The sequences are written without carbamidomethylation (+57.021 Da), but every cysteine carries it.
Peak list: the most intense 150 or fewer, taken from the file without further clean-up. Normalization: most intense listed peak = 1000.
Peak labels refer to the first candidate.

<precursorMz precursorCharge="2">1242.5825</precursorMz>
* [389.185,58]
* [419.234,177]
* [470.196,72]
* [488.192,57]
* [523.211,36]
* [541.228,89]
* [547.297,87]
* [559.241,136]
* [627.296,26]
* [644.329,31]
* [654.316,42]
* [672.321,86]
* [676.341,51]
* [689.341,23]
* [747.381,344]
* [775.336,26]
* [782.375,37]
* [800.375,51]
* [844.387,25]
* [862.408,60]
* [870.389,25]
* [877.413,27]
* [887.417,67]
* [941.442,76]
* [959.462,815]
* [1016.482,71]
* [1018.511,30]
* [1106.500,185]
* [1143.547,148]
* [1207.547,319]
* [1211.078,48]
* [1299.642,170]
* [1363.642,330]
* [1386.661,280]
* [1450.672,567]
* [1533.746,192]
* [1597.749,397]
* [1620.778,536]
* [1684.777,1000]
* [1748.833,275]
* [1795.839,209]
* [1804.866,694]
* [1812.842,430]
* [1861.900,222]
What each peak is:
419.234: y3
547.297: y4
676.341: y5
747.381: y6
862.408: y7
959.462: y8
1106.500: y9
1207.547: y10
1363.642: y12
1450.672: y13
1597.749: y14
1684.777: y15
1812.842: y16
488.192: b5
559.241: b6
672.321: b7
800.375: b8
887.417: b9
844.387: y7-H2O
941.442: y8-H2O
1143.547: y10-CH4SO
1299.642: y12-CH4SO
1533.746: y14-CH4SO
1620.778: y15-CH4SO
1748.833: y16-CH4SO
1795.839: y16-NH3
470.196: b5-H2O
541.228: b6-H2O
654.316: b7-H2O
782.375: b8-H2O
870.389: b9-NH3
1016.482: b10-H2O
644.329: a7
Sequence: SAAEEALQSFSGVTM[Oxidation]PN[Deamidated]AEQPFR
Certainty: 0.90
Modifications: oxidation on M15 and deamidation on N17; Monoisotopic mass: 2483.1275 Da; Share of listed intensity explained: 83%; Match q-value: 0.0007; Precursor neutral mass: 2483.150 Da; Order not fixed by the main ion series: S1-E5, G12-V13, P21-R23

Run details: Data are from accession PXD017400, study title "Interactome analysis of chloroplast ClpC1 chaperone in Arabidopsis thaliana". In terms of species, the sample is from Arabidopsis thaliana. Experimental condition: material: rosette leaf, StrepTactin affinity eluate. Enzyme: trypsin. Instrument: Q Exactive.